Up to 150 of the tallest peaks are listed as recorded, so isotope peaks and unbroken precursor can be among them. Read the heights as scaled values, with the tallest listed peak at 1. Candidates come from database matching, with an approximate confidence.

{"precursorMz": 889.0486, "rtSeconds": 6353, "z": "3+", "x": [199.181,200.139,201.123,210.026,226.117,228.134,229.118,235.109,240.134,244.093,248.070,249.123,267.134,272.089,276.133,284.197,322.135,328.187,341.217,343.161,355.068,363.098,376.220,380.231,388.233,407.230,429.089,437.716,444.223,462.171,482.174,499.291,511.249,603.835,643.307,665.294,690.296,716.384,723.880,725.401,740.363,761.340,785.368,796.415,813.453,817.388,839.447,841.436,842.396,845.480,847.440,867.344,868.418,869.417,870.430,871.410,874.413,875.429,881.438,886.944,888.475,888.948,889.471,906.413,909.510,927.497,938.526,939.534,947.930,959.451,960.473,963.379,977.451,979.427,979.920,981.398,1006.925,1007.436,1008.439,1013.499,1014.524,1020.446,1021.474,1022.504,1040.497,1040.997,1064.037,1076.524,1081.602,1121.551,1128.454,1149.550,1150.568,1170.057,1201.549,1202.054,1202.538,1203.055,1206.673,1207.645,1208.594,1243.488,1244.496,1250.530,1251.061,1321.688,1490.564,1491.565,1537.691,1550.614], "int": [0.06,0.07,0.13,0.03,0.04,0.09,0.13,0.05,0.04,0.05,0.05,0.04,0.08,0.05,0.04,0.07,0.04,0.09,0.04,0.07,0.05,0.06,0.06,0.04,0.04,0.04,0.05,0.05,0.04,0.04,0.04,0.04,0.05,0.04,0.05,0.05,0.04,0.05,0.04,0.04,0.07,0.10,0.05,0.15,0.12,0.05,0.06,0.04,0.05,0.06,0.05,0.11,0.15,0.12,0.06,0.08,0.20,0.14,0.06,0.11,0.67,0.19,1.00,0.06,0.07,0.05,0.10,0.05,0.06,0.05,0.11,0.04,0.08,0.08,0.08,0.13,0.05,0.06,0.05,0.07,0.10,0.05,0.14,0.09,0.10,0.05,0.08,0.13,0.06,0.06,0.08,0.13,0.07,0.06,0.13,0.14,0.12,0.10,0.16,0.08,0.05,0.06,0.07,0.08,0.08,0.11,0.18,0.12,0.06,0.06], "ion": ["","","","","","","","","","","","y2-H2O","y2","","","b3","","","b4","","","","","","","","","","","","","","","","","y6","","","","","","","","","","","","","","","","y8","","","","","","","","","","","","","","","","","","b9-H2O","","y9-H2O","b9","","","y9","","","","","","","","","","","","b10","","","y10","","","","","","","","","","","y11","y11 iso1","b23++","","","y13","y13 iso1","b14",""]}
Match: GILGYTEDQVVSC(cam)DFNSDSHSSTF (confidence 0.99)
Mods: carbamidomethylation on C13; Precursor error: -1.7 ppm; Share of listed intensity explained: 15%; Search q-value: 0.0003

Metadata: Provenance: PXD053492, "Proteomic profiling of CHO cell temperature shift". This one is from Cricetulus griseus. Conditions of this sample: strain: CHO-K1 (monoclonal antibody producing); material: cells; medium: SFM-II; treatment: 37 °C (no shift). Protease used: trypsin. Spectra were recorded on Orbitrap Eclipse using HCD fragmentation.